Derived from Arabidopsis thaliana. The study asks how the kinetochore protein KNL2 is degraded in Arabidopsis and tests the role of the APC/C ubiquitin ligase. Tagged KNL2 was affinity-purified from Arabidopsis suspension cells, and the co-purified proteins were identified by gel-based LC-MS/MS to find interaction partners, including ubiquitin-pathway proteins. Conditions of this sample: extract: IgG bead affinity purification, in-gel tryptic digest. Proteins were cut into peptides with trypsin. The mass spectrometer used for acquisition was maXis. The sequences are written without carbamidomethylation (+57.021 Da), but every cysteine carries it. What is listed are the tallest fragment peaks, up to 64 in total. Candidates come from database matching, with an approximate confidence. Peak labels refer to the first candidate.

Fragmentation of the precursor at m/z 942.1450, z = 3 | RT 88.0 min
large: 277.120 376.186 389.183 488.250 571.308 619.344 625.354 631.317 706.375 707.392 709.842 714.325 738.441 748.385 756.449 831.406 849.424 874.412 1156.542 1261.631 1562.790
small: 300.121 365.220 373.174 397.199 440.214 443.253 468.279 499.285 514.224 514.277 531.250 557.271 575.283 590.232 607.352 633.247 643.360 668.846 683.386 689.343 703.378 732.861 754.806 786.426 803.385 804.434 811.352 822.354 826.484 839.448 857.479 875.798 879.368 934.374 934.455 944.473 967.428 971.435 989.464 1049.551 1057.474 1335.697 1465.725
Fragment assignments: 631.32 = y12^2+, 1261.63 = y12, 625.35 = b6-H2O, 849.42 = y8, 748.39 = y7, 756.45 = b7, 738.44 = b7-H2O, 619.34 = y6, 376.19 = int FEV, 831.41 = y8-H2O, 643.36 = b6, 443.25 = b4, 300.12 = int PDS, 1335.70 = b12, 1049.55 = y10
ID: SILESILTEAMFEVPDSITEGSQSIK
Match confidence: probable
Mods: none
Elemental formula: C123H202N28O45S
Calculated mass: 2823.4100 Da
Error: +1.1 ppm
Matched intensity: 35%
Backbone bonds with an ion: 9 of 25
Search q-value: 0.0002